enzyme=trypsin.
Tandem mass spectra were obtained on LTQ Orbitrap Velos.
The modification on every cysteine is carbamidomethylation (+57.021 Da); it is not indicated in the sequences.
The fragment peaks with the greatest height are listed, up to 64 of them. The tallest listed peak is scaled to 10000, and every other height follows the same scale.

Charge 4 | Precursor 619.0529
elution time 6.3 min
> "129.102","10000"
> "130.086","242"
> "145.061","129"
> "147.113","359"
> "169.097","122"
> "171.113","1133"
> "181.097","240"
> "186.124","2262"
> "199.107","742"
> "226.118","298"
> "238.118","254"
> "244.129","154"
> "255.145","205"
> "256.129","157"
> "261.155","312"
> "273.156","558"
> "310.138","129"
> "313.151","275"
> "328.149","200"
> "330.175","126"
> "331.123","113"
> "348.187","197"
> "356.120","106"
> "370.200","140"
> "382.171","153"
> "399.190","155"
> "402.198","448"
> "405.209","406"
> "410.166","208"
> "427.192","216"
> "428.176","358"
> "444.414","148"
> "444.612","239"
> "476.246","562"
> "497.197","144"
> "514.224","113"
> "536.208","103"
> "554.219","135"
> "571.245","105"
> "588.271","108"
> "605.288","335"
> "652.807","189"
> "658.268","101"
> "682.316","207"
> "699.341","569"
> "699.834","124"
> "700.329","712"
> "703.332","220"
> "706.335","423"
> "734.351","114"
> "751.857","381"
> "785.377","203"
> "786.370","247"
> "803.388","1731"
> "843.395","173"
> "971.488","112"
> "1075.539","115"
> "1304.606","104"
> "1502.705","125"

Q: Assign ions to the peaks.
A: y1 (147.113) | y2 (261.155) | y3 (348.187) | y4 (405.209) | y5 (476.246) | y6 (605.288) | y7 (706.335) | y8 (803.388) | y8^2+ (402.198) | y10^3+ (330.175) | y11 (1075.539) | y14 (1304.606) | y14^2+ (652.807) | y15^2+ (703.332) | y16 (1502.705) | y16^2+ (751.857) | y24^3+ (734.351) | b2 (145.061) | b3 (273.156) | b8 (699.341) | b9 (786.370) | b10 (843.395) | b11 (971.488) | b16^2+ (699.834) | y1-18 (129.102) | y1-17 (130.086) | y2-17 (244.129) | y8-18 (785.377) | b3-18 (255.145) | b3-17 (256.129) | b8-17 (682.316) | int PTE-18 (310.138) | int PTGG (313.151) | int PTE (328.149) | int TGGD (331.123) | int PTEA (399.190) | int PTGGN (427.192) | int PTGGD (428.176) | int PTGGNS (514.224)

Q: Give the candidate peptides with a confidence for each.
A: SGKPTGGNSGKPTGGDSGKPTEAGSNK
Posterior probability: 99%

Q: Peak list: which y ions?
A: y1, y2, y3, y4, y5, y6, y7, y8, y10, y11, y14, y15, y16 and y24.

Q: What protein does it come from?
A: Trans-Golgi network integral membrane protein 1 (Tgoln1, Q62313), residues 134 to 160.

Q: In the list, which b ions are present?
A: b2, b3, b8, b9, b10, b11 and b16.